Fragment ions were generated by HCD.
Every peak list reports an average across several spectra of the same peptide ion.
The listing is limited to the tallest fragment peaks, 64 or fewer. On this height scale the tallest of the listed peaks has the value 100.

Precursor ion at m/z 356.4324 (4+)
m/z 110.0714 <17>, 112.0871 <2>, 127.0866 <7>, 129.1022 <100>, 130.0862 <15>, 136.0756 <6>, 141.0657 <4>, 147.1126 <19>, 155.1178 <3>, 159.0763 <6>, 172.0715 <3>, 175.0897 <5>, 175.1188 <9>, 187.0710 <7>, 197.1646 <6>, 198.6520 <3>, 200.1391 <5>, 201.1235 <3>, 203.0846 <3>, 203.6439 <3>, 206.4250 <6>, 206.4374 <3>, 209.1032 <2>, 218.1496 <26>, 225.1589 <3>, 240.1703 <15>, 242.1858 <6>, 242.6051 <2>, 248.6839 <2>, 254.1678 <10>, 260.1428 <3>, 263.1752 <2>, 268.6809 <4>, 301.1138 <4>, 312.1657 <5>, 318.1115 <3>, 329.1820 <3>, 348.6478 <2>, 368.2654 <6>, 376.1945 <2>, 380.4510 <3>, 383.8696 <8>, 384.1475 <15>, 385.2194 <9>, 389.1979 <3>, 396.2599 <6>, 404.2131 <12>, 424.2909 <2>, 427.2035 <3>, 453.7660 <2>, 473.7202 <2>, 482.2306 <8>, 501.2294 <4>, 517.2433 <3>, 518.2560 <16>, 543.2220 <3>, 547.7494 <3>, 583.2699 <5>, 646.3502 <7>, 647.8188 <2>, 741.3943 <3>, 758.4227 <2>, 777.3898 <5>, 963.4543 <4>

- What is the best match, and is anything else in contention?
  - LKAM[Oxidation]GEMKNGEAK | 99%

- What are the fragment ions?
  129.1022 y1-H2O | 218.1496 y2 | 147.1126 y1 | 518.2560 y5 | 130.0862 y1-NH3 | 404.2131 y4 | 482.2306 y9²⁺ | 646.3502 y6 | 396.2599 b4-CH4SO | 242.1858 b2 | 200.1391 y2-H2O | 301.1138 internal NGE | 501.2294 y5-NH3 | 963.4543 y9 | 318.1115 internal GEM | 329.1820 y3-H2O | 225.1589 b2-NH3 | 201.1235 y2-NH3 | 473.7202 y9-NH3²⁺